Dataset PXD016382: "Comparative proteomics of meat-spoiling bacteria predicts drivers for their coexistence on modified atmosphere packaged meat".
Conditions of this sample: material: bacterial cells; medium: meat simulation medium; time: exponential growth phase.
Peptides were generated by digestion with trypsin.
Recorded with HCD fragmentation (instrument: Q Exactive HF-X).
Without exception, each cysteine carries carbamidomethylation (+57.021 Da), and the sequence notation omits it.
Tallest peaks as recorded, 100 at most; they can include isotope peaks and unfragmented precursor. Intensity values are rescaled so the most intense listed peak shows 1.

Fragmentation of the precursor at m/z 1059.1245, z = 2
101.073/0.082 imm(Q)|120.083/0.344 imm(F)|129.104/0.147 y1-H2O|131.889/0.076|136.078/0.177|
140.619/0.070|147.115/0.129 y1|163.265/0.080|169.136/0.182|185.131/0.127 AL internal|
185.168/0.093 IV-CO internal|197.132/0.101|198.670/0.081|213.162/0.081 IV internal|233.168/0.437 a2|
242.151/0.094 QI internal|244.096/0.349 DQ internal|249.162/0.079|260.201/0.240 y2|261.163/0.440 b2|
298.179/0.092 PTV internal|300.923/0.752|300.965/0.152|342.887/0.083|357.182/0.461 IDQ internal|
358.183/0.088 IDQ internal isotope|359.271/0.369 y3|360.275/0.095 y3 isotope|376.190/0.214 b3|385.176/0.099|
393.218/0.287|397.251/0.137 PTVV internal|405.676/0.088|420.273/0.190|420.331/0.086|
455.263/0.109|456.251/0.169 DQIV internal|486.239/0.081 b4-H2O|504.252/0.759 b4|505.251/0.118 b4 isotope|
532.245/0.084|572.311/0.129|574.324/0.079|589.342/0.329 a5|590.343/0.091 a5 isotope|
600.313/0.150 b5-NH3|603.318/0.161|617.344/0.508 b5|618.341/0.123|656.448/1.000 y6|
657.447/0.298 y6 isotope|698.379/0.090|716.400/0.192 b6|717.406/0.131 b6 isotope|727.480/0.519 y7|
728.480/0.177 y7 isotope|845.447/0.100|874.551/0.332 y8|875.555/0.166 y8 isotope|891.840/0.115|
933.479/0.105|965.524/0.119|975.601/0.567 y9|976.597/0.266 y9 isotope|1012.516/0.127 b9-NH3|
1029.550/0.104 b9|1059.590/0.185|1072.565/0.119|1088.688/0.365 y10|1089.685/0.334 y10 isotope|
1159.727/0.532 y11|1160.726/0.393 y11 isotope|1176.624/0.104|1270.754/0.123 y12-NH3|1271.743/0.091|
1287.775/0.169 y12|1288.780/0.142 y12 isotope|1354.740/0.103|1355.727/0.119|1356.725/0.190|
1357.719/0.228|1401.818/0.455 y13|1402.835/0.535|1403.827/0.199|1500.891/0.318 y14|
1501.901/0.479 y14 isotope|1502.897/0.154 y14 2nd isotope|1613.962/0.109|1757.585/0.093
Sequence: FIDQIVNQALTFAPTVVLK (confidence 99%)
Modifications: none
Formula: C100H161N23O27
Theoretical neutral mass: 2116.1932 Da
Explained intensity: 70%
Bonds covered: 15 of 18
Order not shown by the fragments: F1-I2, P14-V16